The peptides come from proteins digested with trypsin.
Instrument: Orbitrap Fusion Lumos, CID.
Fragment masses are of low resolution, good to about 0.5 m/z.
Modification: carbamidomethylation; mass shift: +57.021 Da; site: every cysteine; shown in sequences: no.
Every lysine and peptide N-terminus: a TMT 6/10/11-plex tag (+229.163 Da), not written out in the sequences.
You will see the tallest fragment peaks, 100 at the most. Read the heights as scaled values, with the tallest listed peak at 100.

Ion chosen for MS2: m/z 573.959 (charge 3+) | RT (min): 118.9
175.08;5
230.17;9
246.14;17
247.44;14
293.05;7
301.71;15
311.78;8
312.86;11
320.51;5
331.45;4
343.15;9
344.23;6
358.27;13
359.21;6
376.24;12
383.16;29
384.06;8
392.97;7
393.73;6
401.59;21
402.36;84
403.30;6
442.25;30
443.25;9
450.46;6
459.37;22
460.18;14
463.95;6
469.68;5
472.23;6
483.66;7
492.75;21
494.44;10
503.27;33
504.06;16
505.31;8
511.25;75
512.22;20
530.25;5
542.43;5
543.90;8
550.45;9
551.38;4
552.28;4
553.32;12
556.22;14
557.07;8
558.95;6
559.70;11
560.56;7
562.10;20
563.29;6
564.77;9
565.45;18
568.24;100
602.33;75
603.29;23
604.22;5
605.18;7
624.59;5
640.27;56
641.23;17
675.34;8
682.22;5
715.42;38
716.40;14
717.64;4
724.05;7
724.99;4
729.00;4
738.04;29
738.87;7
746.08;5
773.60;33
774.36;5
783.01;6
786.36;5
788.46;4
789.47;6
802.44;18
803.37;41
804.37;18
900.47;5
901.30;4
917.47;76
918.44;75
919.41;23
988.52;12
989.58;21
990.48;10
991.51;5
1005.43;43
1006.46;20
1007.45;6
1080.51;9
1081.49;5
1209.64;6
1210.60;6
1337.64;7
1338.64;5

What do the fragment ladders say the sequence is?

The precursor at m/z 573.959 with charge 3+ has a neutral mass of 1718.855 Da.

In the y series, reading runs from the C-terminus and begins at water plus a proton (19.018):
y1 175.08: +156.06 = R
y2 246.14: +71.06 = A
y3 383.16: +137.02 = H
y4 511.25: +128.09 = Q
y5 640.27: +129.02 = E
y6 803.37: +163.10 = Y
y8 1005.43: +202.06 = a gap that fits A + M, or D + S, or T + T (order open)
From the last y ion up to MH+: 714.43 = a gap that fits K(+229.16) + Q, after taking off the terminal +229.16 (order open)

Here is the b series, read from the N-terminus and starting from a proton (1.007):
b1 343.15: +342.14 = L/I with the terminal +229.16
b2 442.25: +99.10 = V
b3 602.33: +160.08 = C(+57.02)
b4 715.42: +113.09 = L/I
b5 802.44: +87.02 = S
b6 917.47: +115.03 = D
b7 1080.51: +163.04 = Y
b8 1209.64: +129.13 = E
b9 1337.64: +128.00 = Q
Between the last b ion and the whole peptide (MH+ - H2O): 364.21 = a stretch that the mass alone does not identify

Calculated mass 1718.861 Da; matched peptide LVCISDYEQHAR. Note that the steps do not separate L from I.

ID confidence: 99%
Labelled peaks:
  568.24 p-H2O+++
  402.36 y6++
  917.47 b6
  602.33 b3
  511.25 y4
  640.27 y5
  1005.43 y8
  803.37 y6
  715.42 b4
  773.60 b11++
  503.27 y8++
  442.25 b2
  738.04 b10++
  383.16 y3
  603.29 b3 isotope
  459.37 b6++
  512.22 y4 isotope
  1006.46 y8 isotope
  802.44 b5
  804.37 y6 isotope
  641.23 y5 isotope
  246.14 y2
  716.40 b4 isotope
  559.70 y9++
  343.15 b1
  1080.51 b7
  443.25 b2 isotope
  384.06 y3 isotope
  1337.64 b9
  1209.64 b8
  1210.60 b8 isotope
  1081.49 b7 isotope
  175.08 y1
  1338.64 b9 isotope
  786.36 y6-NH3